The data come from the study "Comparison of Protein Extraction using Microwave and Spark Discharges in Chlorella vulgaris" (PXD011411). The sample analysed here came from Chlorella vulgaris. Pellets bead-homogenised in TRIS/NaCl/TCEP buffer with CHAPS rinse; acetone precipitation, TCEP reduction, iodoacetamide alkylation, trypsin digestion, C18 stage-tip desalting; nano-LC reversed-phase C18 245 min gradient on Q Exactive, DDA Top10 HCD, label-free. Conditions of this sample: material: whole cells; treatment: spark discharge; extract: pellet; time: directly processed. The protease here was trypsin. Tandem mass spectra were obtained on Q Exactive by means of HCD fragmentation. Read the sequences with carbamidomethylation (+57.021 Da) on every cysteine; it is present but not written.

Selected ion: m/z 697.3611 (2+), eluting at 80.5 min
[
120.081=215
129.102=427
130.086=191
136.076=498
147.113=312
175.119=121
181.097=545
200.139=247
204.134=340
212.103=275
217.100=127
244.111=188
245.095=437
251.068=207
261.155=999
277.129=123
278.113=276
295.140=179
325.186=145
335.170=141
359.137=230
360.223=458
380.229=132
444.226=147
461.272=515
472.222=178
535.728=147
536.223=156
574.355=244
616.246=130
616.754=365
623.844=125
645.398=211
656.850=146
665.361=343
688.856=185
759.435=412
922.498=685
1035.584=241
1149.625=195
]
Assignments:
  129.102 y1-H2O
  130.086 y1-NH3
  136.076 imm Y
  147.113 y1
  181.097 b2-CH4SO
  204.134 y2
  212.103 int(PN)
  217.100 a2
  245.095 b2
  261.155 y3
  278.113 int(YN)
  295.140 b3-CH4SO
  325.186 int(PNI)
  359.137 b3
  360.223 y4
  444.226 a4
  461.272 y5
  472.222 b4
  574.355 y6
  623.844 y12++
  645.398 y7
  665.361 precursor-CH4SO++
  759.435 y8
  922.498 y9
  1035.584 y10
  1149.625 y11
Matches:
* M[Oxidation]PNIYNALTVGGK (prob. 99%)
Molecular formula: C61H100N16O19S
Calculated mass: 1392.7071 Da
Precursor error: +0.4 ppm
Bond coverage: 12 of 12
Protein match: ATP synthase subunit beta, chloroplastic (atpB, P32978)
Stretches of unproven order: none